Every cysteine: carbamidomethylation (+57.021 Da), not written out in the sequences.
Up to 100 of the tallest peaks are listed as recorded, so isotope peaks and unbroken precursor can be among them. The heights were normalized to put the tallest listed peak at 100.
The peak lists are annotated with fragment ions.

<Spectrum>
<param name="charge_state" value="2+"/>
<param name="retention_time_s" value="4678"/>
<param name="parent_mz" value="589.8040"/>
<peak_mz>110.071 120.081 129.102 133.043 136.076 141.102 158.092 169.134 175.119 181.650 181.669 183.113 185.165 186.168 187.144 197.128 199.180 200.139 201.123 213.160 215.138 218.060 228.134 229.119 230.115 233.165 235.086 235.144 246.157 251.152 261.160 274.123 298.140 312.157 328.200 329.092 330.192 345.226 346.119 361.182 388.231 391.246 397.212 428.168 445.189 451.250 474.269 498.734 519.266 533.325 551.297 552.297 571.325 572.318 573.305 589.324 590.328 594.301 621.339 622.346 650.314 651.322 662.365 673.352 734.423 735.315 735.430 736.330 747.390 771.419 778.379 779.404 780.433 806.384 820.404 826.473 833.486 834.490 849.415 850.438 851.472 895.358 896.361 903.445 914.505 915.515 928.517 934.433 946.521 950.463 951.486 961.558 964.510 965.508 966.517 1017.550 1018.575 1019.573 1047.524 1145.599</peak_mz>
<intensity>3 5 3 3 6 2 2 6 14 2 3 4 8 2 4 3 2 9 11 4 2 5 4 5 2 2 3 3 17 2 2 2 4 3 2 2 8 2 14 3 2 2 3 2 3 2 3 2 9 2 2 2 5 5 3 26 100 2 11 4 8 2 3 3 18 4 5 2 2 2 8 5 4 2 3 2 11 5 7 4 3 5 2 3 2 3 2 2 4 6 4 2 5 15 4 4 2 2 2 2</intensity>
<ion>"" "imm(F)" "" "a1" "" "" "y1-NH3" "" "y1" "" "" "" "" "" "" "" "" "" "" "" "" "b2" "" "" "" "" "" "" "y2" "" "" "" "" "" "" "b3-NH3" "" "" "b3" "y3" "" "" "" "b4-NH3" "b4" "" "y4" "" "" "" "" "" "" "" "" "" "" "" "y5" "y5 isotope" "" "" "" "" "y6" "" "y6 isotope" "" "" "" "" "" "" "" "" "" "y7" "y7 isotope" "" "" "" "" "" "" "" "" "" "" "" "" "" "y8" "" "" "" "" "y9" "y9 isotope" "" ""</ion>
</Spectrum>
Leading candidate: CGQVLFIDAR
Posterior probability: 99%
Calculated mass: 1177.5914 Da | Error: +1.8 ppm | Share of listed intensity explained: 24% | Bonds covered: 9 of 9 | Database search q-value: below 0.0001 | From protein: site-specific DNA-methyltransferase (adenine-specific) (hsdM, O33298) | Residues: 417-426 | Organism: Mycobacterium tuberculosis | Observed mass: 1177.593 Da | Residues whose order the peaks leave open: none
Likely also present: DLTAQMMAAAR [z=2] - 229.119 = b2 | 388.231 = y4 | 650.314 = y6 | 849.415 = y8 | 950.463 = y9

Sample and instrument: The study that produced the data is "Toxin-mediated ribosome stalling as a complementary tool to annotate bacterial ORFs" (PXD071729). Species: Mycobacterium tuberculosis H37Rv. Peptides were produced with trypsin as the protease. Data were collected on Orbitrap Eclipse.